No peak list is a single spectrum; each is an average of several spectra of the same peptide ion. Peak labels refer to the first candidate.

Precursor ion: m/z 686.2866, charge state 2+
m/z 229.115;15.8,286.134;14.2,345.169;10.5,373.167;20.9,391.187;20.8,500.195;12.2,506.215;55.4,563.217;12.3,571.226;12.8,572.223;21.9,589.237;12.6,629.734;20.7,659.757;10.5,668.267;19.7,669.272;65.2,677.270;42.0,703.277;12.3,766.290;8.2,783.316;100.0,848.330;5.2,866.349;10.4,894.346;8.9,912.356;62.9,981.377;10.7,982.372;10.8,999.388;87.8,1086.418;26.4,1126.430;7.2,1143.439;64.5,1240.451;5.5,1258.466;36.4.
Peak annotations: b2 at 229.12 | b3 at 286.13 | a4 at 345.17 | b4 at 373.17 | y3 at 391.19 | y8 2+ at 500.20 | y4 at 506.22 | y10-H2O 2+ at 563.22 | b6-H2O at 571.23 | y10 2+ at 572.22 | b6 at 589.24 | y11 2+ at 629.73 | y5 at 669.27 | precursor-H2O 2+ at 677.27 | b7 at 703.28 | y6-NH3 at 766.29 | y6 at 783.32 | b8-H2O at 848.33 | b8 at 866.35 | y7-H2O at 894.35 | y7 at 912.36 | b9 at 981.38 | y8-NH3 at 982.37 | y8 at 999.39 | y9 at 1086.42 | y10 at 1143.44 | y11-H2O at 1240.45 | y11 at 1258.47
Match: LDGSSENYDESR (prob. 99%)
Modified residues: none
Elemental formula: C54H82N16O26
Calculated mass: 1370.5586 Da
Matched intensity: 95%

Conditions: The sample derives from Zea mays. The technique used to fragment the peptides was CID.